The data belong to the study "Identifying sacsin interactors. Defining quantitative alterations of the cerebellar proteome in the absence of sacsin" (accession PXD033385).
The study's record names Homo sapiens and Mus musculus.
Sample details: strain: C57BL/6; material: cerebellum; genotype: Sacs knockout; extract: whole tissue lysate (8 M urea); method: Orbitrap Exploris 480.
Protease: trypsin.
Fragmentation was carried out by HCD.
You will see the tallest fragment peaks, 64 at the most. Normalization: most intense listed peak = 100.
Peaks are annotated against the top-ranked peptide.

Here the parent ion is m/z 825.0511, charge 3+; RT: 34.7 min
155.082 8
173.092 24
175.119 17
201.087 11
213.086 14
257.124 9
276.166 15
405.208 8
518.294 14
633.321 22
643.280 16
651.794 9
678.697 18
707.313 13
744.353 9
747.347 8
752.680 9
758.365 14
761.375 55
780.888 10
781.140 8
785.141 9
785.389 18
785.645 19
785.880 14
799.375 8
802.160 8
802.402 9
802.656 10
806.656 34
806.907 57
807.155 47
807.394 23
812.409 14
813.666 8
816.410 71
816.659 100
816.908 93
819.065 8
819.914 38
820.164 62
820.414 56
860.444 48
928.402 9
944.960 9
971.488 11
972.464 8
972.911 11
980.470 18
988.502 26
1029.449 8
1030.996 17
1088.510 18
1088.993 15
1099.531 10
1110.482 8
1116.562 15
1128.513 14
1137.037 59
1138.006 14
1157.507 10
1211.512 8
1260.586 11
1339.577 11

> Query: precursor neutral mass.
M = (m/z − 1.00728) × 3 = 2472.131 Da.

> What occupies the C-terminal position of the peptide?
That is arginine (R).

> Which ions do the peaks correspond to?
- a2, 173.092
- y1, 175.119
- b2, 201.087
- y2, 276.166
- y3, 405.208
- y4, 518.294
- y5, 633.321
- y6-17, 744.353
- y19^3, 758.365
- y6, 761.375
- y7, 860.444
- y15^2, 944.960
- y8-17, 971.488
- y16^2, 980.470
- y8, 988.502
- y17^2, 1030.996
- y18^2, 1088.510
- y9-17, 1099.531
- b10-18, 1110.482
- y9, 1116.562
- y19-17^2, 1128.513
- y19^2, 1137.037
- b11-18, 1211.512
- b12-18, 1339.577

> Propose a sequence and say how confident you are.
#1 EAPDTAEREETQQQVQDLETR, 99%